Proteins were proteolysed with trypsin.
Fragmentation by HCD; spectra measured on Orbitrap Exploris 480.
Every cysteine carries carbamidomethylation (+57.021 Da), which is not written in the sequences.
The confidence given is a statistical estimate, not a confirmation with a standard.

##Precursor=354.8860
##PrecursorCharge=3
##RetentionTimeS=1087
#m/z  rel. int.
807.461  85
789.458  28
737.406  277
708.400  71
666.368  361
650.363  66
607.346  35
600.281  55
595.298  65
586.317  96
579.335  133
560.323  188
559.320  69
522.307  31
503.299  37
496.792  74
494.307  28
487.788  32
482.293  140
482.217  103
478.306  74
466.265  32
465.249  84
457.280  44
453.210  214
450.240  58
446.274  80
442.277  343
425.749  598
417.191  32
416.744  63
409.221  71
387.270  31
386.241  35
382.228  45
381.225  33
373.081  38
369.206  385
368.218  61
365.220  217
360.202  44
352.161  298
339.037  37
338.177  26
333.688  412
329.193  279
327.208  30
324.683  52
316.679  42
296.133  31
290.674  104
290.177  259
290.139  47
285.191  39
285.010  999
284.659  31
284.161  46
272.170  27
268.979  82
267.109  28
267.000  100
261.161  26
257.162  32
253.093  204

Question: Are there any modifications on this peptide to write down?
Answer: No, none.

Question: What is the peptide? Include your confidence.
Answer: VILASHLGRP
Conf.: very strong
Could also be: none close

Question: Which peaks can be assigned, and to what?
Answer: 272.170 y2; 296.133 internal-ASH; 324.683 y6-H2O++; 329.193 y3; 333.688 y6++; 360.202 y7-H2O++; 369.206 y7++; 409.221 internal-LASH; 416.744 y8-H2O++; 425.749 y8++; 442.277 y4; 482.293 y9++; 579.335 y5; 666.368 y6; 737.406 y7

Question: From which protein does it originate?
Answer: Phosphoglycerate kinase (pgk, Q1D8J0), residues 53 to 62.

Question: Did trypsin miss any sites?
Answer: None present.